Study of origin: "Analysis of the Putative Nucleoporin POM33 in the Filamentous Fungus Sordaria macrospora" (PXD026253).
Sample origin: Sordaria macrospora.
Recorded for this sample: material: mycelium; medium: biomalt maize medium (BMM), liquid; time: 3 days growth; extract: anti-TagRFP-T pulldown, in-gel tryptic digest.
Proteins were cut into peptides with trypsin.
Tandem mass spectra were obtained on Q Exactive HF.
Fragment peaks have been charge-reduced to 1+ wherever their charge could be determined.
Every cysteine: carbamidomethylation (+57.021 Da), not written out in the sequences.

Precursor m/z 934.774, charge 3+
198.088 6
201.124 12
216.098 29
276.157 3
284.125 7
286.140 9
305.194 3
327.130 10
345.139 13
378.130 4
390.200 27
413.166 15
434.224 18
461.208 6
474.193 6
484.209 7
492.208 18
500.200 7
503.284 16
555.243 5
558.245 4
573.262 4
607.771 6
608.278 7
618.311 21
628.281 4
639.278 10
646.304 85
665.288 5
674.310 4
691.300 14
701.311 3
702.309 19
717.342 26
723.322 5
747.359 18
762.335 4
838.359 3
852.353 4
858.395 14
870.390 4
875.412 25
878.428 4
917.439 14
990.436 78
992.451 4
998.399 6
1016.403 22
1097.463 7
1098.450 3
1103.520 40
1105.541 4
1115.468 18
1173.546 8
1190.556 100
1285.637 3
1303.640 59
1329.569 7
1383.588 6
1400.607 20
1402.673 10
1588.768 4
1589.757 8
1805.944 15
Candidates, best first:
#1 NTEFFTEM[Oxidation]VVDAVLSLDQEDLNEK [0.99]
Modified residues: oxidation on M8 | Elemental formula: C121H188N28O46S | Calculated mass: 2801.2953 Da | Intensity explained: 65% | Cleavages seen: 19 of 23 | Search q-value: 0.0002 | Source protein: T-complex protein 1 subunit eta (SMACR_06061, A0A8S8ZLD2) | Position in protein: 172-195 | Organism: Sordaria macrospora | Order taken from the database: N1-T2, T6-M8, E23-K24
Fragment matches:
ion	m/z
b2-H2O	198.088
LS internal	201.124
b2	216.098
y2	276.157
VDA internal	286.140
b3-H2O	327.130
b3	345.139
y3	390.200
M[Oxidation]VVD internal	461.208
b4-H2O	474.193
b4	492.208
y4	503.284
y5	618.311
b5	639.278
y6	747.359
b7-NH3	852.353
y7-NH3	858.395
y7	875.412
y8	990.436
b8-H2O	998.399
b8	1016.403
b9-H2O	1097.463
b9-NH3	1098.450
y9	1103.520
b9	1115.468
y10	1190.556
y11-H2O	1285.637
y11	1303.640
b11	1329.569
b12-NH3	1383.588
b12	1400.607
y14	1588.768